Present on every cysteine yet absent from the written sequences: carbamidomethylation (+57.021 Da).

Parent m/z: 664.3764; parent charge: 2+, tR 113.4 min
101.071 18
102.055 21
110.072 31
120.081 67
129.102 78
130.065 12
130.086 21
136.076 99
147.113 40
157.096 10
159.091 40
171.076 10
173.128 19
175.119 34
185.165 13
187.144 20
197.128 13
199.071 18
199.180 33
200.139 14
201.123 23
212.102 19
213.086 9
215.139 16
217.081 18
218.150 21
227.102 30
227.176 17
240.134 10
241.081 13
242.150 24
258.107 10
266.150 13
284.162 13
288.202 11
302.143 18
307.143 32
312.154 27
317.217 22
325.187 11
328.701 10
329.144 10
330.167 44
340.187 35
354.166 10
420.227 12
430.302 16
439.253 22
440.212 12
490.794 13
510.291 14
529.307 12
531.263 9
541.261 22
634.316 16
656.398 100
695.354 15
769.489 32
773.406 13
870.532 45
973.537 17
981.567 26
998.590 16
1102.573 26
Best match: [Formyl]-STLQTLPEIVAK 75% / S[Formyl]TLQTLPEIVAK 10% / ST[Formyl]LQTLPEIVAK 5%
Too few site-determining ions to place the modification firmly.
Organism: Mus musculus
Precursor neutral mass: 1326.738 Da
Fragment assignments, taking the likeliest candidate:
mz,ion
101.071,immonium Q
102.055,immonium E
129.102,y1-H2O
130.086,y1-NH3
147.113,y1
199.071,b2-H2O
200.139,y2-H2O
201.123,y2-NH3
217.081,b2
218.150,y2
312.154,b3-H2O
317.217,y3
328.701,y6++
330.167,b3
340.187,internal LPE
430.302,y4
439.253,internal PEIV
440.212,b4-H2O
490.794,y9-H2O++
510.291,internal PEIVA
541.261,b5-H2O
656.398,y6
769.489,y7
870.532,y8
981.567,y9-NH3
998.590,y9

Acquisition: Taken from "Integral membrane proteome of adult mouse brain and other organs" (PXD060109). The material is from Mus musculus. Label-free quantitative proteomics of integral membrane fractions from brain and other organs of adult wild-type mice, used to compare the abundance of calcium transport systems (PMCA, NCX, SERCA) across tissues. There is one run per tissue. Experimental condition: genotype: wild type; material: forebrain; extract: integral membrane fraction (carbonate-extracted); time: adult. Digestion of the proteins employed trypsin.